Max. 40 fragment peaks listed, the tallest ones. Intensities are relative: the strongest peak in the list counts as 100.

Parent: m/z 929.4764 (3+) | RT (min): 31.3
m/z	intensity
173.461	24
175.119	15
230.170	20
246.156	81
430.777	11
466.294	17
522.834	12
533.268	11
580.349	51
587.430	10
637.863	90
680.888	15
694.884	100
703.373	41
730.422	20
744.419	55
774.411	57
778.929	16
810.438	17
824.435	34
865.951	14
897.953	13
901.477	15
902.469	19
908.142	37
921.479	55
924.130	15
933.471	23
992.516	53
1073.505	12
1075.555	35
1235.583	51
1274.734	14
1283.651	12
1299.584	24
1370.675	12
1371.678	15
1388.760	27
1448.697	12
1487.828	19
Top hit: (tmt)-K(tmt)IC(cam)ALDDNVC(cam)M(ox)AFAGLTADAR (0.99)
Mods: a TMT 6/10/11-plex tag on the N-terminus, a TMT 6/10/11-plex tag on K1, carbamidomethylation on C3, carbamidomethylation on C10 and oxidation on M11
Theoretical neutral mass: 2785.3967 Da
Mass error: +3.8 ppm
Source protein: Proteasome subunit alpha type-7 (PSMA7, O14818)
Protein positions: 61-81
Species: Homo sapiens
Observed mass: 2785.407 Da
What each peak is: 694.884: b8^2+, 637.863: b7^2+, 246.156: y2, 774.411: y8, 744.419: b9^2+, 921.479: y9, 992.516: y10, 580.349: b6^2+, 1235.583: y12-CH4SO, 703.373: y7, 908.142: precursor-CH4SO^3+, 1075.555: y11-CH4SO, 824.435: b10^2+, 1388.760: b8, 1299.584: y12, 933.471: b12^2+, 230.170: cleaved tag, 1487.828: b9, 466.294: b4^2+, 175.119: y1, 897.953: b11^2+, 1448.697: y14-CH4SO, 522.834: b5^2+, 430.777: b3^2+, 533.268: y5, 587.430: b1

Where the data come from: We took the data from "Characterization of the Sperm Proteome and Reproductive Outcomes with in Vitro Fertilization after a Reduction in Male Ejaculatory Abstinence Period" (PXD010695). Derived from Homo sapiens. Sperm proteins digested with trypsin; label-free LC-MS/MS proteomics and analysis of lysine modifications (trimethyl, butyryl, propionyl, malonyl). Sample conditions: material: sperm from semen; clinical group: normal. Protease: trypsin. The fragmentation method was HCD, and the measurements were made on Orbitrap Fusion.